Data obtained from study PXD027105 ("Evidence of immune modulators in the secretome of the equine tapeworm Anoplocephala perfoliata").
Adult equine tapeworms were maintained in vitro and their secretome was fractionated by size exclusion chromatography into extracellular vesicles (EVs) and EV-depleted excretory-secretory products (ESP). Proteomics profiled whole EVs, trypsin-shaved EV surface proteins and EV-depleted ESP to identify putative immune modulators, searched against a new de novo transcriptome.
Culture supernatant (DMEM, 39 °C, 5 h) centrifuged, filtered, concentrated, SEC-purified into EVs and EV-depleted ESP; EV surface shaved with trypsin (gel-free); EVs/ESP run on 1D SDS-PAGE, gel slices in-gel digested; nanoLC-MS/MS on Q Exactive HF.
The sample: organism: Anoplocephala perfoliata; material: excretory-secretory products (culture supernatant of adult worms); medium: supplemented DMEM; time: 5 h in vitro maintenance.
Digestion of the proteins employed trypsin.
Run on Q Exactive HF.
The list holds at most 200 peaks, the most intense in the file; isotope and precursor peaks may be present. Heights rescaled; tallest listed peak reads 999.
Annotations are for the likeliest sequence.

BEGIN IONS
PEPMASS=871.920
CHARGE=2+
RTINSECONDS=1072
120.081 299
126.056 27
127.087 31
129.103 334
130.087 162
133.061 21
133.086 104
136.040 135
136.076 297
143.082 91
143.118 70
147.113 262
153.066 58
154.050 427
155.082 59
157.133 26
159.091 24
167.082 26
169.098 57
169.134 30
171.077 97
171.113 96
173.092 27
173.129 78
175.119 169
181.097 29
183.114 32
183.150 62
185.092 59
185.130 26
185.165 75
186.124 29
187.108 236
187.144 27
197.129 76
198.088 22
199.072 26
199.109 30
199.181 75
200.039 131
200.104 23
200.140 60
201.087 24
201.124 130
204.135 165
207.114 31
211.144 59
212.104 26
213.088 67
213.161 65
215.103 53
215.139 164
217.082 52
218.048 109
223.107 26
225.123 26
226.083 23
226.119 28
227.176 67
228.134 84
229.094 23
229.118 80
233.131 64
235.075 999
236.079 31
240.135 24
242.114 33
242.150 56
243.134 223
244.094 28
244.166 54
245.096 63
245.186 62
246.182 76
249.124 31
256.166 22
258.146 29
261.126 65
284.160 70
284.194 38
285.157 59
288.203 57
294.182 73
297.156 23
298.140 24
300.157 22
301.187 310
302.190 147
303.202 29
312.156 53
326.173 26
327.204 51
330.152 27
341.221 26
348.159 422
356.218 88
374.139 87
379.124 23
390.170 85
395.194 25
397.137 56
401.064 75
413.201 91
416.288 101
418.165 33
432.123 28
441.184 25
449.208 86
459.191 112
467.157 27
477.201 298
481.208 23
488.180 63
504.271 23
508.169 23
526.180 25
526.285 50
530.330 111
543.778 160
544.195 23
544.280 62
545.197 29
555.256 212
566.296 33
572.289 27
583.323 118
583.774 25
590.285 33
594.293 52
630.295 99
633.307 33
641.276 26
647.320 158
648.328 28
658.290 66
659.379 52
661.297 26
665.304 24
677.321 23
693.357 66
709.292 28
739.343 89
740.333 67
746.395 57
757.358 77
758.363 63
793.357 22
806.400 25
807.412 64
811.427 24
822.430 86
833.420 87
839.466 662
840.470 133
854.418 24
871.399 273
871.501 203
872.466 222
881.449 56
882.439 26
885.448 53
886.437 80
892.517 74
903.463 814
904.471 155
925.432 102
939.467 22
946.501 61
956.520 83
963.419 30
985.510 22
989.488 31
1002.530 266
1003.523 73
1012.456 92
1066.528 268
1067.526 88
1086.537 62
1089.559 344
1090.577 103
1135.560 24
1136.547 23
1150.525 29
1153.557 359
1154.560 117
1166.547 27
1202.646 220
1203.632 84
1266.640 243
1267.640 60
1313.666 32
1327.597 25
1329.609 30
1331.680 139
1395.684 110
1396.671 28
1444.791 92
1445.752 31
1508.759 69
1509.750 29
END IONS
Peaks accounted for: 129.103 -> y1-H2O, 130.087 -> y1-NH3, 136.076 -> Y immonium, 147.113 -> y1, 171.077 -> b2-CH4SO, 235.075 -> b2, 236.079 -> b2 isotope, 246.182 -> y2, 284.160 -> b3-CH4SO, 285.157 -> NGI internal, 330.152 -> b3-H2O, 348.159 -> b3, 356.218 -> LEL internal, 374.139 -> PM[Oxidation]E internal, 390.170 -> M[Oxidation]LE internal, 395.194 -> y7-NH3++, 413.201 -> b4-CH4SO, 416.288 -> y4, 449.208 -> a4, 459.191 -> b4-H2O, 477.201 -> b4, 488.180 -> PM[Oxidation]EN internal, 526.285 -> b5-CH4SO, 530.330 -> y5, 590.285 -> b5, 658.290 -> PM[Oxidation]ENGI internal, 659.379 -> y6, 677.321 -> b6, 839.466 -> y8-CH4SO, 840.470 -> y8-CH4SO isotope, 885.448 -> y8-H2O, 886.437 -> y8-NH3, 903.463 -> y8, 904.471 -> y8 isotope, 1002.530 -> y9-CH4SO, 1066.528 -> y9, 1067.526 -> y9 isotope, 1089.559 -> y10-CH4SO, 1153.557 -> y10, 1154.560 -> y10 isotope, 1202.646 -> y11-CH4SO, 1266.640 -> y11, 1267.640 -> y11 isotope, 1331.680 -> y12-CH4SO, 1395.684 -> y12, 1508.759 -> y13
Peptide matches: {"SM[Oxidation]LELSYPM[Oxidation]ENGIVK": "near certain"}
Monoisotopic mass: 1741.8267 Da
Cleavages seen: 11 of 14
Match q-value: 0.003
Order taken from the database: S1-M2, P8-M9, G12-I13